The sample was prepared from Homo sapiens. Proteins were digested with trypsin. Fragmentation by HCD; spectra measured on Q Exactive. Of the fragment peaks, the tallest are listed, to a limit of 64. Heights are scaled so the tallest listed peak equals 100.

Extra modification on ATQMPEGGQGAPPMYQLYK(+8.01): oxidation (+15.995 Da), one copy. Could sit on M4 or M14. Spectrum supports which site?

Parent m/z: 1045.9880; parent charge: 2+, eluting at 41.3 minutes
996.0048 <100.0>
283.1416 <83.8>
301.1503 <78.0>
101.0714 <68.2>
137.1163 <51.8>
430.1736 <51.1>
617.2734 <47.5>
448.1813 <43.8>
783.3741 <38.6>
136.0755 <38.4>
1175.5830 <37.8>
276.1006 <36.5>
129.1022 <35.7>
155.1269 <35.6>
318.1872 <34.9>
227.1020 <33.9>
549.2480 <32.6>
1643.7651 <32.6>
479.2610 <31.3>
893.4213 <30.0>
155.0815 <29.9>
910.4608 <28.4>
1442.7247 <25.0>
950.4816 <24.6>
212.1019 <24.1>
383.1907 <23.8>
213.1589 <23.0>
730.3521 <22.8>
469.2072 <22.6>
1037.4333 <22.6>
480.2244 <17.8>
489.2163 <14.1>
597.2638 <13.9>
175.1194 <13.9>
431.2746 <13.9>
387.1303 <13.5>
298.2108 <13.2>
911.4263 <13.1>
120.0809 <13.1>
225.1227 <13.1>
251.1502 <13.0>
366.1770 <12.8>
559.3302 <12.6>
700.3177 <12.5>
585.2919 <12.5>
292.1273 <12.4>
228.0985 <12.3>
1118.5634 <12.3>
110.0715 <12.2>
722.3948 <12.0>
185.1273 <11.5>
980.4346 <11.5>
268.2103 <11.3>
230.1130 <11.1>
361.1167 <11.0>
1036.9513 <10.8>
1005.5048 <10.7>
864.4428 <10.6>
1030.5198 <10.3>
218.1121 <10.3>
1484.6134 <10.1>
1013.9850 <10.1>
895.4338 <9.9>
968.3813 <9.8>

Checked against b4 at 448.1813, y10 at 1175.5830 and y15 at 1643.7651: M4 fits, no fit for M14. The site turns out to be M4: ATQM(+15.99)PEGGQGAPPMYQLYK(+8.01).

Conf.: high
Marked peaks: {"101.0714": "immonium Q", "136.0755": "immonium Y", "137.1163": "y1-H2O", "155.0815": "b2-H2O", "155.1269": "y1", "283.1416": "b3-H2O", "301.1503": "b3", "318.1872": "y2", "430.1736": "b4-H2O", "431.2746": "y3", "448.1813": "b4", "489.2163": "internal PPMY", "559.3302": "y4", "617.2734": "internal PPMYQ", "722.3948": "y5", "730.3521": "internal PPMYQL", "950.4816": "y7", "980.4346": "b11-CH4SO", "1013.9850": "prec-CH4SO++", "1030.5198": "y8-NH3", "1118.5634": "y9", "1175.5830": "y10", "1643.7651": "y15"}